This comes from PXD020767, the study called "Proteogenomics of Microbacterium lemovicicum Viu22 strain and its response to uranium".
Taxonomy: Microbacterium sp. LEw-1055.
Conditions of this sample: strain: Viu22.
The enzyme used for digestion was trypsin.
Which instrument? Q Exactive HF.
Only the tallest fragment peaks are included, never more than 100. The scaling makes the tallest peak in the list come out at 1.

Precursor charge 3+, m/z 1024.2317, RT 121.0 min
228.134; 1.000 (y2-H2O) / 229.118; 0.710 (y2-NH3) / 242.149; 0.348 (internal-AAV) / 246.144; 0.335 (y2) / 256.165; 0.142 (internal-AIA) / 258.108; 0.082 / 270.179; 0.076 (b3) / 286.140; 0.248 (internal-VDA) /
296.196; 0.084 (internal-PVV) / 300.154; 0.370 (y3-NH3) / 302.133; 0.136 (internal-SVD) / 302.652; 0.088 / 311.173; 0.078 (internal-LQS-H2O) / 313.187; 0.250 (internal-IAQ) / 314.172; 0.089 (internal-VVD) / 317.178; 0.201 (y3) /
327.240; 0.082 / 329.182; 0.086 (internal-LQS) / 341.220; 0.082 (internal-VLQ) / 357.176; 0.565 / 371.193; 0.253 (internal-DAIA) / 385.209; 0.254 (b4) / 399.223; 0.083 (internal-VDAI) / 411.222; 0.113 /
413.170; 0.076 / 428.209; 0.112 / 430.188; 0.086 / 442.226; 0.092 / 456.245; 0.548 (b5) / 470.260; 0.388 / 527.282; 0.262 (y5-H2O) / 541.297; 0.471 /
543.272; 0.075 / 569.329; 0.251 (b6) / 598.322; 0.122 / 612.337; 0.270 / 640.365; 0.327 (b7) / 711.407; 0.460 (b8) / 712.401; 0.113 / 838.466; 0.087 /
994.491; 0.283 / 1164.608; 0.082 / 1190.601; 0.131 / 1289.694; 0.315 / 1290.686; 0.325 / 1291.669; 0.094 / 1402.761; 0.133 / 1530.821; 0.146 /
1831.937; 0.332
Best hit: AVVDAIAAVPTGAGDRPIEPVVLQSVDIAQV (high)
PTMs: none | Formula: C136H228N36O44 | Monoisotopic mass: 3069.6710 Da | Error: +0.7 ppm | Cleavages seen: 8 of 30 | Precursor neutral mass: 3069.673 Da